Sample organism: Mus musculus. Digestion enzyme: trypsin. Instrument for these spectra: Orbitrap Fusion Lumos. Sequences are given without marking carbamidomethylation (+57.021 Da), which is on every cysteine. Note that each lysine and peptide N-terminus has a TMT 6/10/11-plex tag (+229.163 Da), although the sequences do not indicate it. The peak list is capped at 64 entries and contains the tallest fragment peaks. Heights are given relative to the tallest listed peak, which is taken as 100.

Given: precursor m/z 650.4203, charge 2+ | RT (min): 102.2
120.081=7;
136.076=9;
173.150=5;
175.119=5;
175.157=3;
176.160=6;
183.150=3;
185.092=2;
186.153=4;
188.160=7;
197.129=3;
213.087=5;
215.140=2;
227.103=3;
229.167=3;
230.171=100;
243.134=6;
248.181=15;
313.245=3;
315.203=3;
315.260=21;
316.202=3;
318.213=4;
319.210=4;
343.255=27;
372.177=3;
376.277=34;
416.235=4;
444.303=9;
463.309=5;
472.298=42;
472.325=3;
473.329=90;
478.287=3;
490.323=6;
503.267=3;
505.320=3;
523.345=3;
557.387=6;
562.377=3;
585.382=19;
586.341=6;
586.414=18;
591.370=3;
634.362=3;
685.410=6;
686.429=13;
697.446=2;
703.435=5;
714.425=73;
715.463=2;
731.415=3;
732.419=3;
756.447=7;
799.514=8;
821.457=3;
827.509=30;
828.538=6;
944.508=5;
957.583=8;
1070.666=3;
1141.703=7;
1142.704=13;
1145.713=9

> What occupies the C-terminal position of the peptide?
Lysine (K)

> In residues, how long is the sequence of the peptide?
Residues: 7.

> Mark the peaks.
376.28 -> y1 +K, 473.33 -> y2 +P, 586.41 -> y3 +L, 715.46 -> y4 +E, 828.54 -> y5 +L, 957.58 -> y6 +E, 343.26 -> b1 +L, 472.30 -> b2 +E, 585.38 -> b3 +L, 714.43 -> b4 +E, 827.51 -> b5 +L, 697.45 -> y4-H2O, 315.26 -> a1, 444.30 -> a2, 557.39 -> a3, 686.43 -> a4, 799.51 -> a5, 215.14 -> EL-CO internal, 243.13 -> EL internal, 372.18 -> ELE internal, 230.17 -> whole tag

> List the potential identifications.
- LELELPK - 99%

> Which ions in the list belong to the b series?
b1, b2, b3, b4 and b5.

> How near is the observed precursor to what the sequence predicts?
Since the calculated m/z is 650.4180, the error works out to +3.5 ppm.

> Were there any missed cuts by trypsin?
No missed cleavages.